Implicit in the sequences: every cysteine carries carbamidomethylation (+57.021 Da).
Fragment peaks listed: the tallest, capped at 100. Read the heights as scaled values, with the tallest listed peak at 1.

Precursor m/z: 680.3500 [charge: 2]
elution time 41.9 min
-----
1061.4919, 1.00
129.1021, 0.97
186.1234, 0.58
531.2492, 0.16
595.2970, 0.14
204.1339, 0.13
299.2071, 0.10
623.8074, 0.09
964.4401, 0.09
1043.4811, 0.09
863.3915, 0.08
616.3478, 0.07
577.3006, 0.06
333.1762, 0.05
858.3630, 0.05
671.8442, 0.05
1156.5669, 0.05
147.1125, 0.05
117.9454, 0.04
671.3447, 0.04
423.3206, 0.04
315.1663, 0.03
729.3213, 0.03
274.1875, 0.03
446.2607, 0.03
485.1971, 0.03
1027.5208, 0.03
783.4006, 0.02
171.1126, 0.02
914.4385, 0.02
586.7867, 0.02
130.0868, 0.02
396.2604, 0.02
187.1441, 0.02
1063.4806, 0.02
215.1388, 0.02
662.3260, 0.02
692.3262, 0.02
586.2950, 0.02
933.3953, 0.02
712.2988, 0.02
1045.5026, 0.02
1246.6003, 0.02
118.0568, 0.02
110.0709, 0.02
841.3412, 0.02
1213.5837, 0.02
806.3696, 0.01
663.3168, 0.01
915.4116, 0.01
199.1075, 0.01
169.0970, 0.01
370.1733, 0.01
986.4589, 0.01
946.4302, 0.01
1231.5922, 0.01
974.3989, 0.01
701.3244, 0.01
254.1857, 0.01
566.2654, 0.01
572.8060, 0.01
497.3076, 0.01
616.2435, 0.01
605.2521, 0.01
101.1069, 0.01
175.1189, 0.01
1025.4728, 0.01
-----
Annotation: y1 +K 147.1125, y2 +G 204.1339, y3 +E 333.1762, y4 +L 446.2607, y5 +M 577.3006, y6 +D 692.3262, y7 +N 806.3696, y8 +G 863.3915, y9 +T 964.4401, y10 +P 1061.4919, y10++ 531.2492, y11++ +K 595.2970, y12 +G 1246.6003, y12++ 623.8074, b2 +IG 171.1126, b3 +K 299.2071, b4 +P 396.2604, b5 +T 497.3076, b8 +GND 783.4006, b9 +M 914.4385, b10 +L 1027.5208, b11 +E 1156.5669, b12 +G 1213.5837, y1-H2O 129.1021, y1-NH3 130.0868, y2-H2O 186.1234, y3-H2O 315.1663, y9-H2O 946.4302, y10-H2O 1043.4811, y11-H2O++ 586.2950, y11-NH3++ 586.7867, prec-H2O++ 671.3447, PT internal 199.1075, PTGN internal 370.1733, PTGND internal 485.1971, imm K 101.1069, prec-H2O++ isotope 671.8442
Possible identities:
* IGKPTGNDMLEGK (0.99)
Mass error: -0.7 ppm; Bond coverage: 12 of 12; Neutral mass: 1358.685 Da

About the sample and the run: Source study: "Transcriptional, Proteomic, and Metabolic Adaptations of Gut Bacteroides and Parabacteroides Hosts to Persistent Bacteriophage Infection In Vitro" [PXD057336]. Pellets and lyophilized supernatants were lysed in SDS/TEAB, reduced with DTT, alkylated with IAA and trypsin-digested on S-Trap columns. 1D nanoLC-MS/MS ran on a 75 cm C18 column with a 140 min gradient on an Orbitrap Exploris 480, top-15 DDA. The digestion used trypsin. Instrument = Orbitrap Exploris 480; fragmentation = HCD.